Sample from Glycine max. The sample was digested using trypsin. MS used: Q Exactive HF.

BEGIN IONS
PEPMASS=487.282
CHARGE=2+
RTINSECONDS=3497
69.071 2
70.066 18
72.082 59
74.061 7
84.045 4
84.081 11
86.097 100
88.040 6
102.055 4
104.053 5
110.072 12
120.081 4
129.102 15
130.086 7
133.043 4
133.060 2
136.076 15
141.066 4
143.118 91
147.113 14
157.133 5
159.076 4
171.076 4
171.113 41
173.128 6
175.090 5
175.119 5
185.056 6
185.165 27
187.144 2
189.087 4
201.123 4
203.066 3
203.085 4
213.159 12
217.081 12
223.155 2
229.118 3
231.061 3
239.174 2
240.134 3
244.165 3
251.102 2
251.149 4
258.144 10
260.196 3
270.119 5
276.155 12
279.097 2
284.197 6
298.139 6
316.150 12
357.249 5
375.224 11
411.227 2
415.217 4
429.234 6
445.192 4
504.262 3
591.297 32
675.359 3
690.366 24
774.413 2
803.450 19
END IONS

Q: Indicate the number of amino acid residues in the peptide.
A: It contains 9 residues.

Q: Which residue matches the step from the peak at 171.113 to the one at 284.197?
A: Observed 113.084, residue mass 113.084, matched to leucine or isoleucine (L/I).

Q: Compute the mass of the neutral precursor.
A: 972.549 Da, where the mass equals 2 times (m/z − 1.00728).

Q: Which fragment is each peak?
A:
- 147.113: y1
- 276.155: y2
- 375.224: y3
- 504.262: y4
- 591.297: y5
- 690.366: y6
- 803.450: y7
- 171.113: b2
- 284.197: b3
- 129.102: y1-H2O
- 130.086: y1-NH3
- 258.144: y2-H2O
- 143.118: a2
- 185.165: int(VI-CO)
- 189.087: int(SE-CO)
- 201.123: int(EV-CO)
- 213.159: int(VI)
- 217.081: int(SE)
- 229.118: int(EV)
- 298.139: int(VSE-H2O)
- 316.150: int(VSE)
- 415.217: int(VSEV)
- 429.234: int(IVSE)
- 445.192: int(SEVE)
- 72.082: imm. V
- 84.045: imm. E-H2O
- 84.081: imm. K-NH3
- 86.097: imm. L/I
- 102.055: imm. E

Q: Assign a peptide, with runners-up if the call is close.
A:
  AVIVSEVEK: 99%

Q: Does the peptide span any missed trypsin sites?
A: None were missed.

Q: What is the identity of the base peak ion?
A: The annotation at m/z 86.097 is imm. L/I, which stands for the immonium ion of leucine or isoleucine.

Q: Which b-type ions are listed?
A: b2 and b3.